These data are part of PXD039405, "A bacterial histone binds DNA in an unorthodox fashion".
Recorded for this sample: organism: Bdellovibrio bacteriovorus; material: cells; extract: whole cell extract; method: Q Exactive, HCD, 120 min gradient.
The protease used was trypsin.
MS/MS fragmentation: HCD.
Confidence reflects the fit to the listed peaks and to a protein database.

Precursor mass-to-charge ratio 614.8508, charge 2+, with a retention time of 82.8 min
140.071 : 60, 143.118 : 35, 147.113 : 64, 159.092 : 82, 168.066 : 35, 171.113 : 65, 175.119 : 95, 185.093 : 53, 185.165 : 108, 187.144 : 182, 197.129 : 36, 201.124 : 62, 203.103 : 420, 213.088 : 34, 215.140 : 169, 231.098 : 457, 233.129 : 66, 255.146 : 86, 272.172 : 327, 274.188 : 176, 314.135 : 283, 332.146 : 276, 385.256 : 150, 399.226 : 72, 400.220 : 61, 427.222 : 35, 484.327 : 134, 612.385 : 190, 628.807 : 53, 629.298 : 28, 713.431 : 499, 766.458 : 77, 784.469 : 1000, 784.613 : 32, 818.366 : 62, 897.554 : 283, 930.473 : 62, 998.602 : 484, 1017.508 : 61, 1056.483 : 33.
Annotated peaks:
mz,ion
175.119,y(1) +R
272.172,y(2) +P
385.256,y(3) +I
484.327,y(4) +V
612.385,y(5) +Q
713.431,y(6) +T
784.469,y(7) +A
897.554,y(8) +I
998.602,y(9) +T
231.098,b(2) +TE
332.146,b(3) +T
255.146,y(2)-NH3
766.458,y(7)-H2O
213.088,b(2)-H2O
314.135,b(3)-H2O
427.222,b(4)-H2O
203.103,a(2)
187.144,int TI-CO
197.129,int TI-H2O
215.140,int TI
400.220,int ATQV
Suggested sequence: TETIATQVIPR
Confidence: 0.99
Modified residues: none
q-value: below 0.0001
Protein: Adenylosuccinate lyase (B9G79_09340, A0A1Z3N8F3)
Residues: 206-216
Taxon: Bdellovibrio bacteriovorus
Neutral mass: 1227.687 Da